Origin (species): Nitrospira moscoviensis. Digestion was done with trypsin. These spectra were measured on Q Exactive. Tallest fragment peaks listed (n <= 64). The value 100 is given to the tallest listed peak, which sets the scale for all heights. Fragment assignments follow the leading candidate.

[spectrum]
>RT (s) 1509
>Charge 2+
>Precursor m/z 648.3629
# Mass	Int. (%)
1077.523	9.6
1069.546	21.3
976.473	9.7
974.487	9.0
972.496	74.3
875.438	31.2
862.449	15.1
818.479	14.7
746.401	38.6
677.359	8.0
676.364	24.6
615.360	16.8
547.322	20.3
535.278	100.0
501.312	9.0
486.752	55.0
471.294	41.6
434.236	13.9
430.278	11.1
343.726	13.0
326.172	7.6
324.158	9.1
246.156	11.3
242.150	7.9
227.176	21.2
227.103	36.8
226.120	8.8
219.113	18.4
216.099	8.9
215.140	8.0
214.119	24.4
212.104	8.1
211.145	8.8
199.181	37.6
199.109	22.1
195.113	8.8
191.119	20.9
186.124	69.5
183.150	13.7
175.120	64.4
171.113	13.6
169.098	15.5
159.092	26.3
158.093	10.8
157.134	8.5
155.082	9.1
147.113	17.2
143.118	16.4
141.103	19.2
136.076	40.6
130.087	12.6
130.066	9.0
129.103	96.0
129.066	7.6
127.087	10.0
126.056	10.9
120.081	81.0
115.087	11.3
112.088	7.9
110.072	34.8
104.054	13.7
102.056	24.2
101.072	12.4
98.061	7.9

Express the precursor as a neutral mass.
Multiplying (m/z − 1.00728) by 2 gives a neutral mass of 1294.711 Da.

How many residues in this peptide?
It contains 12 residues.

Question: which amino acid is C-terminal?
That is arginine (R).

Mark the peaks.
{"175.120": "y_1", "246.156": "y_2", "430.278": "y_4", "501.312": "y_5", "615.360": "y_6", "746.401": "y_7", "875.438": "y_8", "972.496": "y_9", "486.752": "y_9^2", "1069.546": "y_10", "535.278": "y_10^2", "227.176": "b_2", "158.093": "y_1-17", "199.181": "a_2", "324.158": "PPE internal", "102.056": "immonium E", "104.054": "immonium M", "112.088": "immonium R-17"}

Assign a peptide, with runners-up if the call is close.
LLPPEMNAALAR
How sure: almost certain

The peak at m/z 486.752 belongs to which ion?
The annotation at m/z 486.752 is y_9^2, which stands for the last 9 residues (PEMNAALAR), charge 2+.

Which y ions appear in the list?
y1, y2, y4, y5, y6, y7, y8, y9 and y10.

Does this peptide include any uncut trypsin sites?
No missed sites.

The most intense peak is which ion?
That's y_10^2 at m/z 535.278, in other words the last 10 residues (PPEMNAALAR), charge 2+.